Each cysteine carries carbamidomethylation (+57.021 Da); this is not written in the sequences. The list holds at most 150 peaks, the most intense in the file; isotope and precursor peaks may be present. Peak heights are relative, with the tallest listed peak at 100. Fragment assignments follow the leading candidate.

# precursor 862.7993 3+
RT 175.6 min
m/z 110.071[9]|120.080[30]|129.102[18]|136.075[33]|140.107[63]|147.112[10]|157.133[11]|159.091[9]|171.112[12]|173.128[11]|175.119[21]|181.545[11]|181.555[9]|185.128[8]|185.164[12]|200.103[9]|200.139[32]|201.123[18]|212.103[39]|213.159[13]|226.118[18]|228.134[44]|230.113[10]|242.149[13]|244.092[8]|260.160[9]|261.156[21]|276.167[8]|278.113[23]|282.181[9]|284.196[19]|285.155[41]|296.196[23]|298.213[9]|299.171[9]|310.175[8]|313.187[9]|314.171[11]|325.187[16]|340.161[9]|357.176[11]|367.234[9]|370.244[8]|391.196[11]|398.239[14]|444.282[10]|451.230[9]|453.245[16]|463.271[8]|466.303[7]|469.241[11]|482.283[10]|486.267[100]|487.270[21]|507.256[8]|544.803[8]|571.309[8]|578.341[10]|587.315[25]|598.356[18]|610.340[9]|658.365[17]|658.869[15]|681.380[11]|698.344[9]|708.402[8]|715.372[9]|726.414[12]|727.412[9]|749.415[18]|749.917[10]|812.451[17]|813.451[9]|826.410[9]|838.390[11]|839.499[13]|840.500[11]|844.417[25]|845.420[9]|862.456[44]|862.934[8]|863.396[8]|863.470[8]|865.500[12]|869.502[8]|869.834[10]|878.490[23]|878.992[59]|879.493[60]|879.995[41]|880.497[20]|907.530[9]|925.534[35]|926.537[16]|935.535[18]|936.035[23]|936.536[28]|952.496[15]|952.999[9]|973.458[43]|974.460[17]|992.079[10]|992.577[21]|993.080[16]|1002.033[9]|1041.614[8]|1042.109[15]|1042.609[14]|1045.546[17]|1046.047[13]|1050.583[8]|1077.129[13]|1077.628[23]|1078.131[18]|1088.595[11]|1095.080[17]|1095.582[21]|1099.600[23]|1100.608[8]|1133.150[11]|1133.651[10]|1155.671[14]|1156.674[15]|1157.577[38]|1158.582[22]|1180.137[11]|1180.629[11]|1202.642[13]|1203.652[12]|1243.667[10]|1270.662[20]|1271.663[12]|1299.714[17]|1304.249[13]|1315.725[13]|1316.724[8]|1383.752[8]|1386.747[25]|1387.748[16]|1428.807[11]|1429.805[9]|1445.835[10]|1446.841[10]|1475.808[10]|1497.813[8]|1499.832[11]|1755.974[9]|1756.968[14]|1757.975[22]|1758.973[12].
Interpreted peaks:
ion	m/z
y1	175.119
y4	482.283
y5	610.340
y6	681.380
y7	865.500
y9	1099.600
y11	1299.714
y12	1386.747
y13	1499.832
y17++	952.496
y18++	1002.033
y19++	1045.546
y20++	1095.080
y22++	1180.137
b2	228.134
b3	285.155
b4	398.239
b13-NH3	1270.662
a2	200.139
a4	370.244
LGI internal	284.196
immonium H	110.071
immonium Y	136.075
y17++ isotope	952.999
y19++ isotope	1046.047
y20++ isotope	1095.582
y9 isotope	1100.608
y22++ isotope	1180.629
b13-NH3 isotope	1271.663
y12 isotope	1387.748
Candidate sequences: {"NLGIVSVTSTDISSLYAK(+56.03)AQHVAR": "high, 90%"}
Molecular formula: C113H188N32O37 | Monoisotopic mass: 2585.3813 Da | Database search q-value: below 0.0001 | Protein match: tRNA (guanine(27)-N(2))-dimethyltransferase (TRMT1L, Q7Z2T5) | Protein positions: 391-414 | Taxon: Homo sapiens | Measured neutral mass: 2585.376 Da

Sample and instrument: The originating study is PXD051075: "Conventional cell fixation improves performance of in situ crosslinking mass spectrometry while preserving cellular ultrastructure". Species in the dataset: Escherichia coli and Homo sapiens. Live, formaldehyde-fixed or fixed+permeabilized A549 cells labeled with 1 mM NHS ester for 30 min, Tris-quenched, formaldehyde reversed by boiling, SP3 cleanup, trypsin digest, C18 ZipTip; nanoLC C18 50 cm, Orbitrap Eclipse DDA stepped HCD. Enzymatic digestion was performed using trypsin. The instrument was Orbitrap Eclipse, and the fragmentation method was HCD.